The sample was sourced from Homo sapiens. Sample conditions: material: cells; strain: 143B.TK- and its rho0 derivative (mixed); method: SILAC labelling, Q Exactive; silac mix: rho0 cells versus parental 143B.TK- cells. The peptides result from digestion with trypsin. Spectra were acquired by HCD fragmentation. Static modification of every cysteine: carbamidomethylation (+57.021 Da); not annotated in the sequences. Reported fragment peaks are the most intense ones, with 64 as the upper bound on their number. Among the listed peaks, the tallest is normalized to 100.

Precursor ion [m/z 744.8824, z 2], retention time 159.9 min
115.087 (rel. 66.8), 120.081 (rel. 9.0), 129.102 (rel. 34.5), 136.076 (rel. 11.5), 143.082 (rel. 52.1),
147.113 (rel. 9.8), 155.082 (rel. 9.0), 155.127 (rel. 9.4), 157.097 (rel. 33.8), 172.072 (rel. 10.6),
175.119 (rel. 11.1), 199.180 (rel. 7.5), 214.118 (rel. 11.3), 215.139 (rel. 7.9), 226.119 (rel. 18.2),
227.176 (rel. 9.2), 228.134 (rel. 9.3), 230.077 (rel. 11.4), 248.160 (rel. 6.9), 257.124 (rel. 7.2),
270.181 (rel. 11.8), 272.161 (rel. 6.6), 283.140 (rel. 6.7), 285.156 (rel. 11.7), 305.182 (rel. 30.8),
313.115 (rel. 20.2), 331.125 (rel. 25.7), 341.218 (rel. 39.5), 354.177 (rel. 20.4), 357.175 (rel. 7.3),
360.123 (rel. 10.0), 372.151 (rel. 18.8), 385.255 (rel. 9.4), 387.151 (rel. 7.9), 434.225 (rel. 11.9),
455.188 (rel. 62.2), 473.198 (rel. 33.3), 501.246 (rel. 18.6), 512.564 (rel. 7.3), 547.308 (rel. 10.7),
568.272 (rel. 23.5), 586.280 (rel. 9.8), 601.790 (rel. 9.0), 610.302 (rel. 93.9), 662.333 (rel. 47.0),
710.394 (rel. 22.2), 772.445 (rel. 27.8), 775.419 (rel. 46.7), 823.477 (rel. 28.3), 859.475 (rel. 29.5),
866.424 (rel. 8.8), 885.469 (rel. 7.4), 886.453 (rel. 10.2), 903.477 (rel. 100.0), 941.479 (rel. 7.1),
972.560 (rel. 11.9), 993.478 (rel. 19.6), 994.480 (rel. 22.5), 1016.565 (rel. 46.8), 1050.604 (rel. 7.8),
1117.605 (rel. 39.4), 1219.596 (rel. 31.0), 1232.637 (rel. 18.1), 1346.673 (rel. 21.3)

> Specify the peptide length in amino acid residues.
13 residues.

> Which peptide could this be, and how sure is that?
[+43.0058]-VNDTIQIDLETGK
Assignment confidence: very strong, 99%

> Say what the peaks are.
903.48: y8; 115.09: a1; 455.19: b4-H2O; 143.08: b1; 662.33: y6; 1016.57: y9; 775.42: y7; 1117.61: y10; 129.10: y1-H2O; 473.20: b4; 305.18: y3; 331.13: int NDT; 568.27: b5-H2O; 1346.67: y12; 313.12: int NDT-H2O; 372.15: b3; 1232.64: y11; 434.23: y4; 230.08: int ND; 547.31: y5; 886.45: y8-NH3; 586.28: b5; 147.11: y1; 215.14: int TI; 885.47: y8-H2O; 357.18: int QID; 257.12: b2